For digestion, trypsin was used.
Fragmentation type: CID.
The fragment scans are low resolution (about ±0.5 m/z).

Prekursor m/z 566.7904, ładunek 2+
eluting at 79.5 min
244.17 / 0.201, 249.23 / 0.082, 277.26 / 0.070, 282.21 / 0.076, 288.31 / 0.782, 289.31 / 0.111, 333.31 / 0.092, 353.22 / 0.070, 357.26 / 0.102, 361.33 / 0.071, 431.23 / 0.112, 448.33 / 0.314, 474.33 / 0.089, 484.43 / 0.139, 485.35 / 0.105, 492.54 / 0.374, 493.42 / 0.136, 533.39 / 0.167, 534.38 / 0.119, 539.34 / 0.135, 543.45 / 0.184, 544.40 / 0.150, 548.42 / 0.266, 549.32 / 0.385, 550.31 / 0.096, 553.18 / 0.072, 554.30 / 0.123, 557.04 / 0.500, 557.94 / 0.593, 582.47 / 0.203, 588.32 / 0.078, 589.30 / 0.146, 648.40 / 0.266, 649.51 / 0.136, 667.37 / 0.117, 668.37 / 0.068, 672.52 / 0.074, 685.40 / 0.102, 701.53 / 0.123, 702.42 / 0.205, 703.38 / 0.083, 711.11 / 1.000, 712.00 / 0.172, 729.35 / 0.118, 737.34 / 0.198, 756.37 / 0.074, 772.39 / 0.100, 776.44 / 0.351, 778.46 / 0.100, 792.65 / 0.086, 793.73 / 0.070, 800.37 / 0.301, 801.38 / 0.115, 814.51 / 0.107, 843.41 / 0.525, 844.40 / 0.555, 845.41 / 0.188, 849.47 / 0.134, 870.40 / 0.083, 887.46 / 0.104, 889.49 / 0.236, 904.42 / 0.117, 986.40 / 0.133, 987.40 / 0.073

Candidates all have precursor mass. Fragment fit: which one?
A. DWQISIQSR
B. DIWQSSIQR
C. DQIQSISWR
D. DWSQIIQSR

It's C: DQIQSISWR.

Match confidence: 0.95
Explained peaks:
- y_2, 361.33
- y_3, 448.33
- y_5, 648.40
- y_6, 776.44
- y_7, 889.49
- b_2, 244.17
- b_3, 357.26
- b_6, 685.40
- b_7, 772.39
- y_3-NH3, 431.23
- b_5-H2O, 554.30
- b_6-H2O, 667.37
- precursor-H2O²⁺, 557.94
- y_5+i, 649.51